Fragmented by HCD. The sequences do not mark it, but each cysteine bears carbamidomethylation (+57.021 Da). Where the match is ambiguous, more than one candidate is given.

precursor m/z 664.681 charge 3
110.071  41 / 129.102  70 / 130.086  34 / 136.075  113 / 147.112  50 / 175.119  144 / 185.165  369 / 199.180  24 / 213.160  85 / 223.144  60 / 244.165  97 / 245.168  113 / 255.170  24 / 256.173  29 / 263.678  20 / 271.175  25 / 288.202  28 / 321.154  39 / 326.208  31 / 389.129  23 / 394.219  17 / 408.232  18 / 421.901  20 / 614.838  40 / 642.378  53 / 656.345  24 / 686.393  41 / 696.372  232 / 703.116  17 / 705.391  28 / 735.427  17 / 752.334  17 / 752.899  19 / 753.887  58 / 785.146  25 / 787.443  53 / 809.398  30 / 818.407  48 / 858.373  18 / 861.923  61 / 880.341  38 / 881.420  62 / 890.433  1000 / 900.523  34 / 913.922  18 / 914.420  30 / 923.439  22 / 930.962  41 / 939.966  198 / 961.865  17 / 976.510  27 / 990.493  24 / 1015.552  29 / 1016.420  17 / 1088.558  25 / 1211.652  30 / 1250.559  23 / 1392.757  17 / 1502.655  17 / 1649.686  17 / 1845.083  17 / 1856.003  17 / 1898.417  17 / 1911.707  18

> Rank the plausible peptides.
1) LVGSEDYGRDLTGVQNLR | 0.90

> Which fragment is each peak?
136.075 immonium Y; 175.119 y_1+; 185.165 a_2+; 213.160 b_2+; 271.175 y_2-NH3+; 288.202 y_2+; 389.129 int. GSED; 614.838 y_11++; 686.393 y_6+; 696.372 y_12++; 753.887 y_13++; 787.443 y_7+; 809.398 y_14-H2O++; 818.407 y_14++; 861.923 y_15++; 881.420 y_16-H2O++; 890.433 y_16++; 900.523 y_8+; 930.962 y_17-H2O++; 939.966 y_17++; 1015.552 y_9+; 1211.652 y_11-NH3+

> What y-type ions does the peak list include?
y1, y2, y6, y7, y8, y9, y11, y12, y13, y14, y15, y16 and y17.